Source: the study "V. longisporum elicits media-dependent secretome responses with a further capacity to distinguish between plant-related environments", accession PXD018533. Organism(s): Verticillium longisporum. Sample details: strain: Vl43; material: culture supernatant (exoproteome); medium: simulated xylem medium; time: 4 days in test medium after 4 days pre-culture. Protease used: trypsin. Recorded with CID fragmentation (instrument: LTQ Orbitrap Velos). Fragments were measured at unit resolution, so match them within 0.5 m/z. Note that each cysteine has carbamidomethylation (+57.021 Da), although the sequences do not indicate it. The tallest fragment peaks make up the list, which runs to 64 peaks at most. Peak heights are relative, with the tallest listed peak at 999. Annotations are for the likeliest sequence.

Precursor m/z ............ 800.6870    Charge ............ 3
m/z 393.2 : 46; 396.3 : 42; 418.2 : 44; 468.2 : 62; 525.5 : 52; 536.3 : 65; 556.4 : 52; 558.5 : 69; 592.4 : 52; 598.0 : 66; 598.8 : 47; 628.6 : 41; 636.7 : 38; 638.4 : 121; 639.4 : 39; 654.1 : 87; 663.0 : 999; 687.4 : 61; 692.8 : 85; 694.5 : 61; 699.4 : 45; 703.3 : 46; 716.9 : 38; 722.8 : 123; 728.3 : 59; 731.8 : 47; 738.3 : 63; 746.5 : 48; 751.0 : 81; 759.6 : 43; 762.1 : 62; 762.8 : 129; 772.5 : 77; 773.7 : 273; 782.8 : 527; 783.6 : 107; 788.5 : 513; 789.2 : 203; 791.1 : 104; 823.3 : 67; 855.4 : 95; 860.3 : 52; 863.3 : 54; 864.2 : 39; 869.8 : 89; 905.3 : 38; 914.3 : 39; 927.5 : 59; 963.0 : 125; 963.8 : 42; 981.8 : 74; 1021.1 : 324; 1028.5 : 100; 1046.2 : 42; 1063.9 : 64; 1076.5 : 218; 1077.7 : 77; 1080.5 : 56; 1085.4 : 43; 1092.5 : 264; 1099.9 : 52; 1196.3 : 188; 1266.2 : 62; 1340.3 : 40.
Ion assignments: 1028.5 y8 | 1196.3 y10 | 963.0 y17++ | 1063.9 y19++ | 1092.5 y20++ | 738.3 b7 | 1076.5 b11 | 869.8 b17++ | 722.8 y20-H2O+++ | 791.1 b8-H2O | 654.1 y11-H2O++ or y11-NH3++ | 663.0 y11++ or y5 | 1077.7 b11 M+1
Best hit: DTGSDDM[Oxidation]APAVKPATTYAECQR
How sure: almost certain
Also possible: n/a
Elemental formula: C97H154N28O39S2 | Calculated mass: 2399.0369 Da | Error: +0.9 ppm | Share of listed intensity explained: 36% | Cleavages seen: 8 of 21 | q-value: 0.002 | Neutral mass: 2399.039 Da | Residues whose order the peaks leave open: D1-T2, S4-D5, D6-M7, A8-V11, P13-A14, T15-Y17, A18-R22